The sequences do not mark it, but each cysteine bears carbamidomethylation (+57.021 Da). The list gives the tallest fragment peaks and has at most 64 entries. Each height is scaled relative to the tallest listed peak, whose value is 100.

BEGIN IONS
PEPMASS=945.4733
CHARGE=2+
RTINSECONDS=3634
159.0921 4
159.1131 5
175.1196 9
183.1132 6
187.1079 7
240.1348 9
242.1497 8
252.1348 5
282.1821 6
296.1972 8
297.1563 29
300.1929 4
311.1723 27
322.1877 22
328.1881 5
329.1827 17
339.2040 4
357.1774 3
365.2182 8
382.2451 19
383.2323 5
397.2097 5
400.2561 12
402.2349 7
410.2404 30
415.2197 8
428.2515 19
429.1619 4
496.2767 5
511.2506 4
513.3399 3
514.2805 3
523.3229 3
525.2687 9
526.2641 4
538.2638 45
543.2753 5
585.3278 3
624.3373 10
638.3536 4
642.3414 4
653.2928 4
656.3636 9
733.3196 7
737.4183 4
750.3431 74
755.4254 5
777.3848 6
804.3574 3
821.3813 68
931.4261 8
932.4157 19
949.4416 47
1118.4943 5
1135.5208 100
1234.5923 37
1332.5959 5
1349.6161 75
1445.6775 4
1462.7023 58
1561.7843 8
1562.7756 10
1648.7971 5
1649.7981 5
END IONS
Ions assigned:
  1135.5208 y9
  1349.6161 y11
  750.3431 y6
  821.3813 y7
  1462.7023 y12
  949.4416 y8
  538.2638 y4
  1234.5923 y10
  410.2404 b5-H2O
  297.1563 int QAP
  311.1723 b4-H2O
  322.1877 y2
  428.2515 b5
  932.4157 y8-NH3
  329.1827 b4
  400.2561 a5
  175.1196 y1
  656.3636 b7
  415.2197 int SVID
  242.1497 b3
  931.4261 y8-H2O
  733.3196 y6-NH3
  187.1079 int SV
  282.1821 int LSV-H2O
  1649.7981 y14 isotope
  328.1881 int VID
  1118.4943 y9-NH3
  1332.5959 y11-NH3
  159.1131 int SV-CO
  755.4254 b8
  1648.7971 y14
  638.3536 b7-H2O
  737.4183 b8-H2O
  159.0921 imm W
  653.2928 y5
  300.1929 int LSV
  429.1619 int PDSE
  1445.6775 y12-NH3
  523.3229 b6-H2O
  804.3574 y7-NH3
Possible sequences:
1. AGLSVIDVWQAPDSEFR	firm
Modified residues: none
Elemental formula: C85H128N22O27
Calculated mass: 1888.9319 Da
Explained intensity: 84%
Bonds covered: 13 of 16
From protein: 4-dimethylallyltryptophan N-methyltransferase (FUG_LOCUS684, A0A4E9DI29)
Location: 318-334
Taxon: Gibberella zeae
Observed mass: 1888.932 Da

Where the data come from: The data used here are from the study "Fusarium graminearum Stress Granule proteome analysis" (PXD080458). The origin of the sample is Fusarium graminearum. Sample conditions: extract: stress granule-enriched fraction. The digest was prepared with trypsin. The mass spectrometer used for acquisition was Q Exactive.